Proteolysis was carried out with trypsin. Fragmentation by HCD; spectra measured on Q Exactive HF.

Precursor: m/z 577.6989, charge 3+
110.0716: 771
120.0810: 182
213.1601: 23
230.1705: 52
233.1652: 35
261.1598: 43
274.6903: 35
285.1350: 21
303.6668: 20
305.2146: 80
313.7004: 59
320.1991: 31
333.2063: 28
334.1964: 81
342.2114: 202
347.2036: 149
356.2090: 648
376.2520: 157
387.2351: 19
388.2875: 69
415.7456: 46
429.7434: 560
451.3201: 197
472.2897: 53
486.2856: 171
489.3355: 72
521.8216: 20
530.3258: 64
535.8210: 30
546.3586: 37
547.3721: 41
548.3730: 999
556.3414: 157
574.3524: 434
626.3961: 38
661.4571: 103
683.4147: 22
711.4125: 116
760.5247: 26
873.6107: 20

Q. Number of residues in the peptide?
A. 10 residues in total.

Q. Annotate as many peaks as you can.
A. 451.3201 -> y1+, 548.3730 -> y2+, 274.6903 -> y2++, 661.4571 -> y3+, 760.5247 -> y4+, 873.6107 -> y5+, 376.2520 -> b1+, 574.3524 -> b3+, 711.4125 -> b4+, 356.2090 -> b4++, 429.7434 -> b5++, 486.2856 -> b6++, 535.8210 -> b7++, 556.3414 -> b3-H2O+, 347.2036 -> b4-H2O++, 546.3586 -> a3+, 683.4147 -> a4+, 213.1601 -> LV internal, 233.1652 -> FL-CO internal, 261.1598 -> FL internal, 285.1350 -> HF internal, 110.0716 -> imm. H, 120.0810 -> imm. F, 305.2146 -> cleaved tag

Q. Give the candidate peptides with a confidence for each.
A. [+304.2071]-APTHFLVIPK[+304.2071]
Match probability: 0.99
Not ruled out: none

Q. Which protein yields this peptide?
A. Adenosine 5'-monophosphoramidase HINT1 (HINT1, P49773), residues 48 to 57.

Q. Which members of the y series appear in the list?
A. y1, y2, y3, y4 and y5.

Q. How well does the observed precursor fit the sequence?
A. From the calculated m/z, 577.6986, an error of +0.5 ppm follows.

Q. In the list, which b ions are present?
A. b1, b3, b4, b5, b6 and b7.